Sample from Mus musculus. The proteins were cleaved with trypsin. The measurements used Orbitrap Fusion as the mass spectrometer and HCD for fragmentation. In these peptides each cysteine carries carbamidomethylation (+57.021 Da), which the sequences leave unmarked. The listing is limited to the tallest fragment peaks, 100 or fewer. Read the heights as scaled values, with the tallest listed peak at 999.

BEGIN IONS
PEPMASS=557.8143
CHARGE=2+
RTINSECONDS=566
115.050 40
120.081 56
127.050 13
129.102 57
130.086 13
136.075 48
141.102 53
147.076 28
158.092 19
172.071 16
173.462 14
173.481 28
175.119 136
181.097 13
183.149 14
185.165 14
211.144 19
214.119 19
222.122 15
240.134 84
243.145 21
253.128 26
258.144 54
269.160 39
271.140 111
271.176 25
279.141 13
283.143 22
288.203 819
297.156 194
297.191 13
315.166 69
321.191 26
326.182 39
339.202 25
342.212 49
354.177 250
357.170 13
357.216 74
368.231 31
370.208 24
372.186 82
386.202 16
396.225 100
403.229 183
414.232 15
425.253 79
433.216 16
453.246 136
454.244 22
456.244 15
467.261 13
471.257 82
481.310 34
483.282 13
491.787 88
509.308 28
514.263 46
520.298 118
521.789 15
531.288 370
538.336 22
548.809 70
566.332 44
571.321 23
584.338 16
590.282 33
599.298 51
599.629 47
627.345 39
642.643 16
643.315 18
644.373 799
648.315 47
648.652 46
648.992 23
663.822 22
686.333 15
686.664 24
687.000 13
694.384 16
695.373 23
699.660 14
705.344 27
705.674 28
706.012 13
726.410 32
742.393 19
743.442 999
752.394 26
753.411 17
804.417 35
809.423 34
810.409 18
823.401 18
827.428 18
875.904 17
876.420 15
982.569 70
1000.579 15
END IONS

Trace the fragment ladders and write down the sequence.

With m/z 557.8143 and charge 2+, the precursor has a neutral mass of 1113.614 Da.

y-ion ladder, read starting at the C-terminus, from H2O plus a proton (19.018):
y1 175.119: +156.101 = R
y2 288.203: +113.084 = L/I
y3 403.229: +115.026 = D
y4 531.288: +128.059 = Q
y5 644.373: +113.085 = L/I
y6 743.442: +99.069 = V
The gap from the last y ion to the whole peptide (MH+) is 371.18, which corresponds to an unread stretch

b fragments, read from the N-terminus, starting with one proton (1.007):
b? 372.186: +371.179 = an unread stretch
b? 471.257: +99.071 = V
b? 584.338: +113.081 = L/I
b? 827.428: +243.090 = a mass that would fit D + Q, or E + N, or G + W
From the last b ion to the whole peptide (MH+ - H2O): 269.18 = a mass that would fit L/I + R

The steps fix (371.179 Da)VLQDLR, where a mass stands for residues that they leave open. L is written for L/I.

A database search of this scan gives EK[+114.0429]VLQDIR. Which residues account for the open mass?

EK[+114.0429] weighs 371.180, for the gap of 371.179.
The peptide's calculated mass is 1113.614 Da.

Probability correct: 99%
Explained peaks:
  175.119 y(1)
  288.203 y(2)
  403.229 y(3)
  531.288 y(4)
  644.373 y(5)
  743.442 y(6)
  372.186 b(2)
  471.257 b(3)
  584.338 b(4)
  827.428 b(6)
  158.092 y(1)-NH3
  271.176 y(2)-NH3
  386.202 y(3)-NH3
  514.263 y(4)-NH3
  627.345 y(5)-NH3
  726.410 y(6)-NH3
  354.177 b(2)-H2O
  453.246 b(3)-H2O
  566.332 b(4)-H2O
  694.384 b(5)-H2O
  695.373 b(5)-NH3
  548.809 p-H2O++
  342.212 int(K[+114.0429]V)
  456.244 int(VLQD)